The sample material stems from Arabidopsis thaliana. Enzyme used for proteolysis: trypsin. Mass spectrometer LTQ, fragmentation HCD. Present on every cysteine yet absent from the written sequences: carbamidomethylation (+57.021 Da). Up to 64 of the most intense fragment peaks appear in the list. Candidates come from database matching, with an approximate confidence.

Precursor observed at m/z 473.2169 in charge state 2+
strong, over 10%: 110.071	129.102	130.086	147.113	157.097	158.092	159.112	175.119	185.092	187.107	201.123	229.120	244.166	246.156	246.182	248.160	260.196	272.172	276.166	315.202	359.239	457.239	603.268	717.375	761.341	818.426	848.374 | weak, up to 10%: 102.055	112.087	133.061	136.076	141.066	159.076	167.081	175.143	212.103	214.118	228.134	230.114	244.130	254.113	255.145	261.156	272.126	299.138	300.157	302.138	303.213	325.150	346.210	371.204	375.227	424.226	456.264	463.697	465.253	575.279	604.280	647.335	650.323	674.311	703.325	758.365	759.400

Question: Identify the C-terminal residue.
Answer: Arginine [R].

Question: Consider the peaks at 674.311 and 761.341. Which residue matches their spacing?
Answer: Subtraction gives 87.030, which matches the residue mass of serine (S) (87.032).

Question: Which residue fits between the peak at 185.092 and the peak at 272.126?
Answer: The gap equals 87.034 and corresponds to serine (S), which has a residue mass of 87.032.

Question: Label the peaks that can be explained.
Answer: 175.119 (y1 +R), 603.268 (y5), 302.138 (y5 2+), 674.311 (y6 +A), 761.341 (y7 +S), 848.374 (y8 +S), 185.092 (b2 +PS), 272.126 (b3 +S), 158.092 (y1-NH3), 167.081 (b2-H2O), 254.113 (b3-H2O), 325.150 (b4-H2O), 157.097 (a2), 244.130 (a3), 102.055 (Imm-E), 112.087 (Imm-R-NH3)

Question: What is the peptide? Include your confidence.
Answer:
- PSSAPSEDR - 99%

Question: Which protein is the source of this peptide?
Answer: Dihydrolipoyllysine-residue acetyltransferase component 2 of pyruvate dehydrogenase complex, mitochondrial (At3g13930, Q8RWN9), residues 238 to 246; it is shared, with other genes numbering 4.

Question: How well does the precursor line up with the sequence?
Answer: The calculated m/z comes out at 473.2172, for an error of -0.7 ppm.

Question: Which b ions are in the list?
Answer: b2 and b3.

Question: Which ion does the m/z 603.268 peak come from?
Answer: The peak at m/z 603.268 is assigned to y5, which represents the last 5 residues (PSEDR), charge 1+.